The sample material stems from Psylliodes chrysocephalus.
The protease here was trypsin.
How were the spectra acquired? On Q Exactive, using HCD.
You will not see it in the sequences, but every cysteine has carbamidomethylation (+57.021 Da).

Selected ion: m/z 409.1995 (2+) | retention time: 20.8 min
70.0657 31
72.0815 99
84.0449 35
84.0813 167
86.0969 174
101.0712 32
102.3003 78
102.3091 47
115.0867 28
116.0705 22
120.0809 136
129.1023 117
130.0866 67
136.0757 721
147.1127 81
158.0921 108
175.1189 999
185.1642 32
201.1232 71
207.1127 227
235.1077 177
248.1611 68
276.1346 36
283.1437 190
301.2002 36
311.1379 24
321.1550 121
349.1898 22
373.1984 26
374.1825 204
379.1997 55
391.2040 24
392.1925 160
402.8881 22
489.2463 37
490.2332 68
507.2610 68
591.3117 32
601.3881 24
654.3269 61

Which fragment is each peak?
84.0813 immonium K-17, 120.0809 immonium F, 129.1023 y1-18, 130.0866 y1-17, 136.0757 immonium Y, 147.1127 y1, 201.1232 y2-17, 283.1437 a2, 311.1379 b2, 489.2463 y5-18, 490.2332 y5-17, 507.2610 y5, 654.3269 y6

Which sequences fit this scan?
YFMGTAK
Estimated probability: 0.85

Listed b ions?
b2.

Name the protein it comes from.
C-type lectin domain-containing protein (PSYICH_LOCUS6853, A0A9P0CZF4), residues 33 to 39.

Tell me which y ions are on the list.
y1, y5 and y6.

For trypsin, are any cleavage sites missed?
Missed cleavages: none.